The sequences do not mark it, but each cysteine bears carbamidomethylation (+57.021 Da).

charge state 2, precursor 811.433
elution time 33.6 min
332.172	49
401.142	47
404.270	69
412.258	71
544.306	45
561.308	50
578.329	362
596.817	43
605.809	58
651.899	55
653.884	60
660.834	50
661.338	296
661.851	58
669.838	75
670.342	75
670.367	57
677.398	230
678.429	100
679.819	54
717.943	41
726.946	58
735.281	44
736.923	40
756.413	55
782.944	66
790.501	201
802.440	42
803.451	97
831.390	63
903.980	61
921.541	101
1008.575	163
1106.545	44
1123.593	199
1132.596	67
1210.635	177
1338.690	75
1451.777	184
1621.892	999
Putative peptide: GLIQSDSMIVSSTKR
Posterior probability: 90%
Formula: C67H120N20O24S
Calculated mass: 1620.8505 Da
Intensity explained: 50%
Cleavages seen: 9 of 14
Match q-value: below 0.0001
Precursor neutral mass: 1620.851 Da
Labelled peaks:
| m/z | ion |
|---|---|
| 404.270 | y3 |
| 412.258 | b4 |
| 561.308 | y5-NH3 |
| 578.329 | y5 |
| 596.817 | y11-H2O++ |
| 605.809 | y11++ |
| 660.834 | y12-H2O++ |
| 661.338 | y12-NH3++ |
| 669.838 | y12++ |
| 670.342 | y12++ M+1 |
| 677.398 | y6 |
| 802.440 | precursor-H2O++ |
| 921.541 | y8 |
| 1008.575 | y9 |
| 1106.545 | y10-NH3 |
| 1123.593 | y10 |
| 1210.635 | y11 |
| 1338.690 | y12 |
| 1451.777 | y13 |

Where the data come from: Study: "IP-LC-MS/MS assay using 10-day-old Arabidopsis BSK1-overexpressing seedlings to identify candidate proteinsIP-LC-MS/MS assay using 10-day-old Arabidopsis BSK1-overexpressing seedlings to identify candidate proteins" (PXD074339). Species sampled: Arabidopsis thaliana. Sample details: material: seedlings; time: 10 days; extract: anti-GFP immunoprecipitation. The proteins were cleaved with trypsin. Fragmentation by CID; spectra measured on timsTOF Pro.